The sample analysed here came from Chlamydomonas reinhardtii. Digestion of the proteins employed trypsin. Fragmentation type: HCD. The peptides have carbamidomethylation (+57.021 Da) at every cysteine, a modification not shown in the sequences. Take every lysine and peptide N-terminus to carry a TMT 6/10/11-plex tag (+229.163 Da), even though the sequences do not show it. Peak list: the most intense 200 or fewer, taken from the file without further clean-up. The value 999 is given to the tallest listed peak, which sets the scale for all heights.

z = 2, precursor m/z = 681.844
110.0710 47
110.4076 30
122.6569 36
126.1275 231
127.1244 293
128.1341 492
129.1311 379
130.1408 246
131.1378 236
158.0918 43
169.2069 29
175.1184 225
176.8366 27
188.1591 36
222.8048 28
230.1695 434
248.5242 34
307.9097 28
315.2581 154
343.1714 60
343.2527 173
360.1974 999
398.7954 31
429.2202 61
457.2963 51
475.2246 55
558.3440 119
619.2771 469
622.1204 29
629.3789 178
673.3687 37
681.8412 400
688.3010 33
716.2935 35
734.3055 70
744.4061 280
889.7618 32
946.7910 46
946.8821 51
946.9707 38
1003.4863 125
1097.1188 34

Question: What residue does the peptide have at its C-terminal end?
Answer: R, that is, arginine.

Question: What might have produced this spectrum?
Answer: LNTAN[+0.9840]GSDGGAR (0.99)

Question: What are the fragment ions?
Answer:
mz,ion
360.1974,y4
128.1341,reporter
619.2771,y7
230.1695,whole tag
681.8412,precursor++
129.1311,reporter
127.1244,reporter
744.4061,b5
130.1408,reporter
131.1378,reporter
126.1275,reporter
175.1184,y1
629.3789,b4
343.2527,b1
315.2581,a1
1003.4863,b8
558.3440,b3
734.3055,y8
343.1714,y4-NH3
475.2246,y5
457.2963,b2
158.0918,y1-NH3
716.2935,y8-H2O